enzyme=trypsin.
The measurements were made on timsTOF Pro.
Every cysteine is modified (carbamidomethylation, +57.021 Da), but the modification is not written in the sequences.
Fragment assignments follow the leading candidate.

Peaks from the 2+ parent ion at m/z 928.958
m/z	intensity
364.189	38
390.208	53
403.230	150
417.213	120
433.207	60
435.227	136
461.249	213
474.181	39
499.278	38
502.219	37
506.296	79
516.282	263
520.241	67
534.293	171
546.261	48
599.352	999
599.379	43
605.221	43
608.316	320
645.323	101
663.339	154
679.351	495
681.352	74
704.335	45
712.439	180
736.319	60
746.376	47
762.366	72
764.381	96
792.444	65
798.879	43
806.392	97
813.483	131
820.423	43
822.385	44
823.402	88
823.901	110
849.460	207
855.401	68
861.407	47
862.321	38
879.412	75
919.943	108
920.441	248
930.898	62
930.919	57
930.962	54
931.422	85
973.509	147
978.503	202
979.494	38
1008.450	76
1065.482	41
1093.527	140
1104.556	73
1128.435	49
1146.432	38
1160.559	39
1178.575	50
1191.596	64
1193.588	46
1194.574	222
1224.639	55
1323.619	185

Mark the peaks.
mz,ion
390.208,y3
417.213,b4-H2O
435.227,b4
461.249,y4
506.296,a5
516.282,b5-H2O
534.293,b5
608.316,y5
645.323,b6-H2O
663.339,b6
679.351,y6
746.376,b7-H2O
762.366,y14++
764.381,b7
792.444,y7
849.460,y8
861.407,b8-H2O
879.412,b8
919.943,parent-H2O++
920.441,parent-NH3++
978.503,y9
1008.450,b9
1065.482,b10
1093.527,y10
1160.559,b11-H2O
1178.575,b11
1194.574,y11
1323.619,y12

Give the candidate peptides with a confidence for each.
FVSTVETDEGIAFANTR
Estimated probability: 0.99
Could also be: none

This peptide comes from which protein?
Phosphotransferase (EDS130_LOCUS3848, A0A813RFK3, Adineta ricciae), residues 385 to 401 (other genes whose proteins hold it: 7).

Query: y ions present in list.
y3, y4, y5, y6, y7, y8, y9, y10, y11, y12 and y14.

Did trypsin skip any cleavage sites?
Count: 0.